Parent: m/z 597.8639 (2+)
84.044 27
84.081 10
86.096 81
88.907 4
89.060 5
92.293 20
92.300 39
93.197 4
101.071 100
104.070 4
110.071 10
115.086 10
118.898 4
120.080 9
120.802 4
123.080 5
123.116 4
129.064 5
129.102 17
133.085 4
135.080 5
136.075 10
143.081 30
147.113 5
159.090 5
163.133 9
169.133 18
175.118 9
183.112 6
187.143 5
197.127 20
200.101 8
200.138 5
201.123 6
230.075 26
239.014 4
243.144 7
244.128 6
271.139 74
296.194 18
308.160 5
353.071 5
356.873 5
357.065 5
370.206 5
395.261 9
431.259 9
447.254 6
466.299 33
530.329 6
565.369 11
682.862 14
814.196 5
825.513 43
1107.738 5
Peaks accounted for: {"y1": 147.113, "y4": 431.259, "y5": 530.329, "y8": 825.513, "b2": 143.081, "b3": 271.139, "b4": 370.206, "y1-H2O": 129.102, "y2-NH3": 244.128, "a2": 115.086, "a3": 243.144, "internal VPV": 296.194, "internal VPVV": 395.261, "internal PVVVA": 466.299, "internal PVVVAV": 565.369, "imm(Q-NH3)": 84.044, "imm(K-NH3)": 84.081, "imm(Q)": 101.071}
Sequence: AAQVPVVVAVNK
Certainty: 99%
Alternative assignments: -
Mods: none | Chemical formula: C54H95N15O15 | Calculated mass: 1193.7132 Da | Matched intensity: 52% | Bond coverage: 6 of 11 | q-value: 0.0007 | Residues whose order the peaks leave open: P5-V7, A9-N11

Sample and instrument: The protease here was trypsin. Fragmentation technique: HCD.